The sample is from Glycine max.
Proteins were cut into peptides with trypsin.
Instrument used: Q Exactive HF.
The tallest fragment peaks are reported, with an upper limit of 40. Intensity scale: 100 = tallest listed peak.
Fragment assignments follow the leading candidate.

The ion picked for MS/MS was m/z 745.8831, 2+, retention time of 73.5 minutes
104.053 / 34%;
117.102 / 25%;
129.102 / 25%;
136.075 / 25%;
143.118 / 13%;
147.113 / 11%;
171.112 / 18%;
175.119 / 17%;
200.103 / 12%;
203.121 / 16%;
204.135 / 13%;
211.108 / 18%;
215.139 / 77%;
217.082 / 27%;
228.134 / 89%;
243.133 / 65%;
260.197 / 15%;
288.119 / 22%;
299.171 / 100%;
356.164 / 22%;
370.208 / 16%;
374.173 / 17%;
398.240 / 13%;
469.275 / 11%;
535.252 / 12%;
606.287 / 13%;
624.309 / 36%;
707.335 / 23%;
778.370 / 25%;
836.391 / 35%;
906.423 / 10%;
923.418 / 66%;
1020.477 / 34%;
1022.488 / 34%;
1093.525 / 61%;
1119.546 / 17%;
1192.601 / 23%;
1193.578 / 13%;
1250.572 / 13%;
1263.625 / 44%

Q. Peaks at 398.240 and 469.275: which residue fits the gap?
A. Taking the difference yields 71.035, in agreement with alanine (A), residue mass 71.037.

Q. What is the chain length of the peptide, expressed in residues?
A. It contains 14 residues.

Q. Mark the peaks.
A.
  299.171 b(3)
  228.134 b(2)
  923.418 y(8)
  1093.525 y(10)
  1263.625 y(12)
  624.309 y(5)
  836.391 y(7)
  1022.488 y(9)
  1192.601 y(11)
  211.108 b(2)-NH3
  171.112 internal AV
  175.119 y(1)
  370.208 internal QAVA
  398.240 b(4)
  143.118 internal AV-CO
  200.103 internal QA
  469.275 b(5)

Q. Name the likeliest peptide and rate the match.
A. VQAVAVSPDSFQSR (0.99)
Further peaks fit a co-eluting peptide: EIMVNQATAC[+57.0215]DLK, 2+, precursor 746.86. Ions: y(1) 147.113, b(2) 243.133, y(2) 260.197, b(3) 374.173, y(4) 535.252, y(5) 606.287, y(6) 707.335, y(7) 778.370, y(9) 1020.477, y(10) 1119.546